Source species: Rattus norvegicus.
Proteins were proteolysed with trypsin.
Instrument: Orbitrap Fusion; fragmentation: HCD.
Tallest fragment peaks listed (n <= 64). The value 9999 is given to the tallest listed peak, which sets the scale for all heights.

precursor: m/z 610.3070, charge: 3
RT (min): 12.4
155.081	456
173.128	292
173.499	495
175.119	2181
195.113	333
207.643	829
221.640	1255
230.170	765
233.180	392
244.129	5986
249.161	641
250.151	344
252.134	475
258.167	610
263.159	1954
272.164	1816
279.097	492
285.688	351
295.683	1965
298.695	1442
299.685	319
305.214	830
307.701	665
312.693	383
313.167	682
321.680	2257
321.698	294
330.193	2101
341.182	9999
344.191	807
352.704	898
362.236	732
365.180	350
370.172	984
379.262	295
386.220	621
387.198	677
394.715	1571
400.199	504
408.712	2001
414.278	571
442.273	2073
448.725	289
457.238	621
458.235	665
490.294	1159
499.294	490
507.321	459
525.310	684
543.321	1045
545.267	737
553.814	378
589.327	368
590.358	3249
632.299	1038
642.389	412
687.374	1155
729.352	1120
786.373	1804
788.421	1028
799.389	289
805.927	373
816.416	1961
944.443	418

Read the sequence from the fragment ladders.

Precursor record: m/z 610.3070 | charge 3+ | neutral mass 1827.899 Da.

The y ions, taken from the C-terminus, build up from water plus a proton (19.018):
y1 175.119: +156.101 = R
y3 387.198: +212.079 = a mass that would fit D + P
y4 458.235: +71.037 = A
y5 545.267: +87.032 = S
y6 632.299: +87.032 = S
y7 729.352: +97.053 = P
y8 786.373: +57.021 = G
y10 944.443: +158.070 = a mass that would fit A + S, or G + T
Last y ion to MH+: 884.46 = unidentified residues

b ions: N-terminus first, starting mass one proton (1.007):
b1 442.273: +441.266 = H with the terminal +304.21
b2 543.321: +101.048 = T
b3 642.389: +99.068 = V

From b 642.389, y 944.443 and the neutral mass: 243.08 = a mass that would fit D + Q, or E + N, or G + W

These singly charged ions give only part of the sequence: [+304.2071]-HTV(243.08 Da)(158.070 Da)GPSSA(212.079 Da)R.

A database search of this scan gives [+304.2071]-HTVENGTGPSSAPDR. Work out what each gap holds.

EN weighs 243.086, for the gap of 243.08.
GT weighs 158.069, for the gap of 158.070.
PD weighs 212.080, for the gap of 212.079.
Calculated mass 1827.904 Da; observed 1827.899 Da.

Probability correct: 99%
Labelled peaks: 175.119: y1; 221.640: b1^2; 263.159: b2-H2O^2; 272.164: b2^2; 305.214: intact tag; 312.693: b3-H2O^2; 321.698: b3^2; 365.180: y7^2; 370.172: y3-NH3; 386.220: b4^2; 387.198: y3; 414.278: a1; 442.273: b1; 458.235: y4; 525.310: b2-H2O; 543.321: b2; 545.267: y5; 632.299: y6; 642.389: b3; 729.352: y7; 786.373: y8; 944.443: y10